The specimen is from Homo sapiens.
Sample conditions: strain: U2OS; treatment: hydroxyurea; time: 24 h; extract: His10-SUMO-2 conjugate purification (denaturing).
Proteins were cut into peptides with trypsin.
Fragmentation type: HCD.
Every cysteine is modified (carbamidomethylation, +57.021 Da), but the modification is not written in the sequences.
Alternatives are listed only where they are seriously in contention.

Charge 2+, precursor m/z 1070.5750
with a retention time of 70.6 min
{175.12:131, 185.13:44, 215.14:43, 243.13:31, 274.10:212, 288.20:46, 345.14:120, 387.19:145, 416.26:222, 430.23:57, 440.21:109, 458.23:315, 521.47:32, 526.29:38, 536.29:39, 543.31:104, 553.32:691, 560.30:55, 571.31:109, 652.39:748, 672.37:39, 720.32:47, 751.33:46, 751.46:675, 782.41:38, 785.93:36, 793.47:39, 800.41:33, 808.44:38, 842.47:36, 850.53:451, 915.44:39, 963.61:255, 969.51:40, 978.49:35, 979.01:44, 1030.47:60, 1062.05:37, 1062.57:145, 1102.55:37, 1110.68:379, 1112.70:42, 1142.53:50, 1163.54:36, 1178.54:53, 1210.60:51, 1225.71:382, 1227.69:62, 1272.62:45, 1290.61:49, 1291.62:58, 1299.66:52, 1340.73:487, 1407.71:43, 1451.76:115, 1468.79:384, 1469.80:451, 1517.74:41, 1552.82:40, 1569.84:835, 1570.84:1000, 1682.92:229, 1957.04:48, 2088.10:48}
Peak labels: 175.12 [y1], 185.13 [b2], 215.14 [int. IT], 243.13 [int. EI], 274.10 [int. SGE], 288.20 [y2], 345.14 [int. TQD], 387.19 [int. SGEI], 416.26 [y3], 430.23 [a5], 440.21 [b5-H2O], 458.23 [b5], 536.29 [y4-NH3], 553.32 [y4], 571.31 [b6], 652.39 [y5], 751.46 [y6], 782.41 [b8-H2O], 800.41 [b8], 850.53 [y7], 915.44 [b9], 963.61 [y8], 969.51 [y17-H2O++], 1030.47 [b10], 1062.05 [prec-NH3++], 1110.68 [y9], 1225.71 [y10], 1272.62 [b12-H2O], 1290.61 [b12], 1291.62 [b12 isotope], 1340.73 [y11], 1451.76 [y12-NH3], 1468.79 [y12], 1469.80 [y12 isotope], 1552.82 [y13-NH3], 1569.84 [y13], 1570.84 [y13 isotope], 1682.92 [y14]
Candidate: LASGEITQDDFLVVVHQIR
Estimated probability: 0.99
Chemical formula: C95H154N26O30; Monoisotopic mass: 2139.1324 Da; Error: +1.4 ppm; Protein's organism: Homo sapiens; Neutral mass: 2139.135 Da; Residues the ladder does not order: L1-A2, S3-E5